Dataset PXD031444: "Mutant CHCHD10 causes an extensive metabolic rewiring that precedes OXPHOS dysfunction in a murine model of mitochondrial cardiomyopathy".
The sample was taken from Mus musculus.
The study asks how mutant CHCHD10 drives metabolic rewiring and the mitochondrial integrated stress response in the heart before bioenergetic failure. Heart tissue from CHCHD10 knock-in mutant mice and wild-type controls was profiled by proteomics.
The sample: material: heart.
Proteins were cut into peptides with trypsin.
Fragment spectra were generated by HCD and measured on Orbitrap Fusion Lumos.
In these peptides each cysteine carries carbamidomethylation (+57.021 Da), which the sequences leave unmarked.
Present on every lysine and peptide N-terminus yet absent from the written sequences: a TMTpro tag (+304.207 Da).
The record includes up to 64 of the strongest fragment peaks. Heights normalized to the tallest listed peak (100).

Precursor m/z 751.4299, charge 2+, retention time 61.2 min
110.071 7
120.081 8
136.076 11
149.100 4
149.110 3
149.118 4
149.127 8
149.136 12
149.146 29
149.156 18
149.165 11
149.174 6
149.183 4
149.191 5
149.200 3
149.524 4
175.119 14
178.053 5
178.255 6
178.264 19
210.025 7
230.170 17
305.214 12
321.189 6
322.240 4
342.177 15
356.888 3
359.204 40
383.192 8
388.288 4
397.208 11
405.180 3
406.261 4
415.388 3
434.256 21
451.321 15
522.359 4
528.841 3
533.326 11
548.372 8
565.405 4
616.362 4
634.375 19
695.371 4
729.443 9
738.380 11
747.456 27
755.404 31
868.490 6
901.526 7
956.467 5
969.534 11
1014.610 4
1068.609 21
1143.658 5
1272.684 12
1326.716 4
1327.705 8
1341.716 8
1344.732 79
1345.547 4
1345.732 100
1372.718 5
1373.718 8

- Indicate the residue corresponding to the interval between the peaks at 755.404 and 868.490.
  The gap comes to 113.086. The residue that fits is leucine or isoleucine (L/I), residue mass 113.084.

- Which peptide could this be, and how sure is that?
  EVTIPGLEPSR
Posterior probability: 0.99
Runners-up: none in contention

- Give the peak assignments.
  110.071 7 unassigned
120.081 8 unassigned
136.076 11 unassigned
149.100 4 unassigned
149.110 3 unassigned
149.118 4 unassigned
149.127 8 unassigned
149.136 12 unassigned
149.146 29 unassigned
149.156 18 unassigned
149.165 11 unassigned
149.174 6 unassigned
149.183 4 unassigned
149.191 5 unassigned
149.200 3 unassigned
149.524 4 unassigned
175.119 14 y1
178.053 5 unassigned
178.255 6 unassigned
178.264 19 unassigned
210.025 7 unassigned
230.170 17 unassigned
305.214 12 whole tag
321.189 6 unassigned
322.240 4 unassigned
342.177 15 y3-NH3
356.888 3 unassigned
359.204 40 y3
383.192 8 unassigned
388.288 4 unassigned
397.208 11 int(PGLE)
405.180 3 unassigned
406.261 4 a1
415.388 3 unassigned
434.256 21 b1
451.321 15 unassigned
522.359 4 unassigned
528.841 3 unassigned
533.326 11 b2
548.372 8 unassigned
565.405 4 unassigned
616.362 4 b3-H2O
634.375 19 b3
695.371 4 unassigned
729.443 9 b4-H2O
738.380 11 y7-NH3
747.456 27 b4
755.404 31 y7
868.490 6 y8
901.526 7 b6
956.467 5 unassigned
969.534 11 y9
1014.610 4 b7
1068.609 21 y10
1143.658 5 b8
1272.684 12 unassigned
1326.716 4 unassigned
1327.705 8 unassigned
1341.716 8 unassigned
1344.732 79 unassigned
1345.547 4 unassigned
1345.732 100 unassigned
1372.718 5 unassigned
1373.718 8 unassigned

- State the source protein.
  Tenascin XB (Tnxb, A0A5F8MPH8), residues 1952 to 1962; the same sequence is also encoded elsewhere (other genes: 1).

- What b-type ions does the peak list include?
  b1, b2, b3, b4, b6, b7 and b8.